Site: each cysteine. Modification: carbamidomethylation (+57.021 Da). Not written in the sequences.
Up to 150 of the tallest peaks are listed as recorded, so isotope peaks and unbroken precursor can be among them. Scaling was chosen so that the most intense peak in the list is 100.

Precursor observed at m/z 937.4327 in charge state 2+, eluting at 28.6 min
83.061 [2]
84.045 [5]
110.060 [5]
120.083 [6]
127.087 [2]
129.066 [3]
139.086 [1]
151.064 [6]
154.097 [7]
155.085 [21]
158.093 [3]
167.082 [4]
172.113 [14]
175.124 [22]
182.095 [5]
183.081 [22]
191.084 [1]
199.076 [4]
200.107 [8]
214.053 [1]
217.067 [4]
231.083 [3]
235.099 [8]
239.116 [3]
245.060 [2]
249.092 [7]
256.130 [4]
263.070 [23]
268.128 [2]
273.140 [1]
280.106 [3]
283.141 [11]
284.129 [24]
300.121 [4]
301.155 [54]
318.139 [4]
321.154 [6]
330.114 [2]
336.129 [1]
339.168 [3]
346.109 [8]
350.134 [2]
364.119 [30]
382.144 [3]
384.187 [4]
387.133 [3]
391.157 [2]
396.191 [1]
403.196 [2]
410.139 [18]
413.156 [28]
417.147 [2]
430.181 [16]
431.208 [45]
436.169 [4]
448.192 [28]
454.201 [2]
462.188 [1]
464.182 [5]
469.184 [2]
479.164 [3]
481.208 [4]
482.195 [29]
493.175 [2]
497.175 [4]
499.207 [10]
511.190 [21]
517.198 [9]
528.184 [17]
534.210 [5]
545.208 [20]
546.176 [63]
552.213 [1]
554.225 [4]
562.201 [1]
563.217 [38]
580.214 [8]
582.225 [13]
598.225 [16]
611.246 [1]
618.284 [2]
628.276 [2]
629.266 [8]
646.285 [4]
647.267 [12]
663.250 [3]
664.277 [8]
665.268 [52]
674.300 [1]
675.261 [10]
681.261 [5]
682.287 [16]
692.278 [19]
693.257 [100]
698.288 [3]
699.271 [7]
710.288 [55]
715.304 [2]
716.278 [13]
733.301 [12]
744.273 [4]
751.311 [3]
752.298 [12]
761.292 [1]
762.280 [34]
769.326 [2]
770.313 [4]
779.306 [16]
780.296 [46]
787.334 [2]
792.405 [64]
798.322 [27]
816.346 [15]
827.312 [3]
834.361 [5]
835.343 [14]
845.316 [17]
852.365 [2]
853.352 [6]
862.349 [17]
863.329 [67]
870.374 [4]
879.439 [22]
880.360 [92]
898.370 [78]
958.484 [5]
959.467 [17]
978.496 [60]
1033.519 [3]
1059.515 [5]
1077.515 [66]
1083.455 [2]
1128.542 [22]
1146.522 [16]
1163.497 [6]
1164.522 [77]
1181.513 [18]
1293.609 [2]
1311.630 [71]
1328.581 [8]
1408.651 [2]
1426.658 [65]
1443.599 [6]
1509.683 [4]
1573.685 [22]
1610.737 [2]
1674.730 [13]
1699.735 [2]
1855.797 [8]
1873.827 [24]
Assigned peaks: 792.41: y6, 879.44: y7 +S, 1077.52: y9 +TP, 1311.63: y11 +FS, 1426.66: y12 +D, 1573.69: y13 +M[Oxidation], 1674.73: y14 +T, 200.11: b2 +QA, 301.16: b3 +T, 448.19: b4 +M[Oxidation], 563.22: b5 +D, 710.29: b6 +F, 898.37: b8 +ST, 1181.51: b11 +PSV, 1328.58: b12 +F, 1443.60: b13 +D, 1699.74: b15 +QQ, 158.09: y1-NH3, 958.48: y8-H2O, 959.47: y8-NH3, 1059.52: y9-H2O, 1293.61: y11-H2O, 1408.65: y12-H2O, 182.10: b2-H2O, 183.08: b2-NH3, 283.14: b3-H2O, 284.13: b3-NH3, 384.19: b4-CH4SO, 430.18: b4-H2O, 545.21: b5-H2O, 546.18: b5-NH3, 646.29: b6-CH4SO, 692.28: b6-H2O, 693.26: b6-NH3, 779.31: b7-H2O, 780.30: b7-NH3, 834.36: b8-CH4SO, 880.36: b8-H2O, 1163.50: b11-H2O, 682.29: a6, 870.37: a8, 249.09: internal-TM[Oxidation], 263.07: internal-M[Oxidation]D, 346.11: internal-TM[Oxidation]D-H2O, 350.13: internal-DFS, 364.12: internal-TM[Oxidation]D, 410.14: internal-M[Oxidation]DF, 497.18: internal-M[Oxidation]DFS, 511.19: internal-TM[Oxidation]DF, 84.05: imm(Q-NH3), 120.08: imm(F)
Putative peptide: QATM[Oxidation]DFSTPSVFDQQR
Confidence: very strong, 99%
Modifications: oxidation on M4
Formula: C79H120N22O29S
Explained intensity: 57%
Bond coverage: 13 of 15
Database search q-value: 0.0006
Source protein: Ankyrin repeat domain-containing protein 55 (ANKRD55, Q3KP44)
Location: 4-19
Neutral mass: 1872.851 Da

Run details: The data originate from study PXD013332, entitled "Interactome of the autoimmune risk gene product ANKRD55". Sample origin: Homo sapiens. Sample details: strain: HEK293; material: cells; genotype: overexpression of FLAG-ANKRD55 isoform 001; extract: total protein extract, FLAG immunoprecipitate; method: nanoLC-MS/MS, LTQ Orbitrap XL, DDA CID. The sample was digested using trypsin. Fragmented using CID.